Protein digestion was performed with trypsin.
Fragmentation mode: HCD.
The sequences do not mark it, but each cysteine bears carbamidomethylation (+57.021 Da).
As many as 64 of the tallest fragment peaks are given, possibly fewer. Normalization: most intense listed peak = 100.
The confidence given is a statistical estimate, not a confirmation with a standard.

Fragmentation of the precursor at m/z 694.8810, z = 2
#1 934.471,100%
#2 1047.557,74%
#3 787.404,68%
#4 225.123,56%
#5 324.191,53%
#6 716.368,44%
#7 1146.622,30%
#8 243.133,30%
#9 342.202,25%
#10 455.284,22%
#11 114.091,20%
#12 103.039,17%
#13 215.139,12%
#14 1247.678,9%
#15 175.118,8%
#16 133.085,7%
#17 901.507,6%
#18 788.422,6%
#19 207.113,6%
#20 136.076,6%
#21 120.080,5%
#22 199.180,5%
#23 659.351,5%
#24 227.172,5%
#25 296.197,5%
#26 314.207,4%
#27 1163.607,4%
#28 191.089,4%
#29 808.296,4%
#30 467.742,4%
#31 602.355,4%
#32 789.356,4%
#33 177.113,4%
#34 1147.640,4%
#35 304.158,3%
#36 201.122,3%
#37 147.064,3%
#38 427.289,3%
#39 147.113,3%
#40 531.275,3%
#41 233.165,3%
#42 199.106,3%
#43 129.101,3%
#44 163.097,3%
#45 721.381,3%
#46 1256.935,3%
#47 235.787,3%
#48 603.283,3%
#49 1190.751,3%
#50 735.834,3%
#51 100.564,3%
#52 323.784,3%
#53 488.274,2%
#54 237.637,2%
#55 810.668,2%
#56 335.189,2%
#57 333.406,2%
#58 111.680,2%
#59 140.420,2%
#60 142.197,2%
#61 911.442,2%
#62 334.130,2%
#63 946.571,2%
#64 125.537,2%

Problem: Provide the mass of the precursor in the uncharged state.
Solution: With 1.00728 as the proton mass, (m/z − 1.00728) × 2 = 1387.747 Da.

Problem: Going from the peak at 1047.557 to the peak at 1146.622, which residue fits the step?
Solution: The difference is 99.065, which corresponds to valine (V), residue mass 99.068.

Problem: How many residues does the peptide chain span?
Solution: Residues: 12.

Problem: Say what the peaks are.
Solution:
934.471  y8
1047.557  y9
787.404  y7
225.123  b2-H2O
324.191  b3-H2O
716.368  y6
1146.622  y10
243.133  b2
342.202  b3
455.284  b4
114.091  a1
215.139  a2
1247.678  y11
175.118  y1
120.080  immonium F
659.351  y5
314.207  a3
467.742  y8(2+)
602.355  b5
304.158  y2
201.122  TV internal
427.289  a4

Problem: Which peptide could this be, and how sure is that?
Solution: [Acetyl]-VTVLFAGQNIER (prob. 0.99)